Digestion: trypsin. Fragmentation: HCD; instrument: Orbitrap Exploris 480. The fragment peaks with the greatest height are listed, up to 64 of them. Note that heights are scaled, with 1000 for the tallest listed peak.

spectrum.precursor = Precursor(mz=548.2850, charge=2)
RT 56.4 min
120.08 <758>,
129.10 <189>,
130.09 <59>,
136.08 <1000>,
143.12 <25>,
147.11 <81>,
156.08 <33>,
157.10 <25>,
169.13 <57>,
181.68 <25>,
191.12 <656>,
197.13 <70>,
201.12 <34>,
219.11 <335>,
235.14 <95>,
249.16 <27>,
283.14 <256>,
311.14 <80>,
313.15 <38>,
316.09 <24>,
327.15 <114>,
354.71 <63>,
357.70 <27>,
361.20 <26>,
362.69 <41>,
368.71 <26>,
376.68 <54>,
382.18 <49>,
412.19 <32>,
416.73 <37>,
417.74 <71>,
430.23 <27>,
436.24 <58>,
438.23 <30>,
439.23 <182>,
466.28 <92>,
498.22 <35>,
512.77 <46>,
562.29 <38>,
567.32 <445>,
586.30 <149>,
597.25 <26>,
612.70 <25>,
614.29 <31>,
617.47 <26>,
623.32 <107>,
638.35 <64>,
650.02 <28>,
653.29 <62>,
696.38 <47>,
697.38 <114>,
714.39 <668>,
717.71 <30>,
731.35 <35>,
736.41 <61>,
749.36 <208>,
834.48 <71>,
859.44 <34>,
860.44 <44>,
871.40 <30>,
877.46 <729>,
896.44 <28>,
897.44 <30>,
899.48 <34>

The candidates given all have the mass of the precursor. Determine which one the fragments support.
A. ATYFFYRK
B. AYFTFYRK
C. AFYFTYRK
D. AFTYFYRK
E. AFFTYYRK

It is C, AFYFTYRK.

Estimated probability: 0.99
Annotation: 147.11: y1 | 466.28: y3 | 567.32: y4 | 714.39: y5 | 357.70: y5 2+ | 877.46: y6 | 439.23: y6 2+ | 512.77: y7 2+ | 219.11: b2 | 382.18: b3 | 129.10: y1-H2O | 130.09: y1-NH3 | 696.38: y5-H2O | 859.44: y6-H2O | 860.44: y6-NH3 | 430.23: y6-H2O 2+ | 191.12: a2 | 283.14: int(FY-CO) | 311.14: int(FY) | 412.19: int(YFT) | 120.08: imm F | 136.08: imm Y